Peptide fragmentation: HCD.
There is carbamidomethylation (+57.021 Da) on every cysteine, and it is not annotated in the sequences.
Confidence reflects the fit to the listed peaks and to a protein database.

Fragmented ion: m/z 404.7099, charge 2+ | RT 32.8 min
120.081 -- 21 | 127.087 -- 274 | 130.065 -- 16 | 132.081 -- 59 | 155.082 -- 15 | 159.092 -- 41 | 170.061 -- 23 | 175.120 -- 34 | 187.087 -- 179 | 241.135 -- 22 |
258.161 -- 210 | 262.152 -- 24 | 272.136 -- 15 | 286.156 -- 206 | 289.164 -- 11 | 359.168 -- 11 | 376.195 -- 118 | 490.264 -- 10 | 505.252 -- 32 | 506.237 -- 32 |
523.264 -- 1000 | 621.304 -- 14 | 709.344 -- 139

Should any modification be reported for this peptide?
No, none.

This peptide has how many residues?
Its length is 6 residues.

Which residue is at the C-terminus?
It is arginine (R).

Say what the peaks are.
175.120 y1 +R, 289.164 y2 +N, 376.195 y3 +S, 523.264 y4 +F, 709.344 y5 +W, 286.156 b2 +VW, 272.136 y2-NH3, 359.168 y3-NH3, 505.252 y4-H2O, 506.237 y4-NH3, 258.161 a2, 120.081 immonium F, 159.092 immonium W

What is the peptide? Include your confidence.
VWFSNR
Chance of being right: 99%

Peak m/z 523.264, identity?
That peak, m/z 523.264, is y4: the last 4 residues (FSNR), charge 1+.

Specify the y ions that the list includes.
y1, y2, y3, y4 and y5.

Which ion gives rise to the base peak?
m/z 523.264, ion y4, the last 4 residues (FSNR), charge 1+.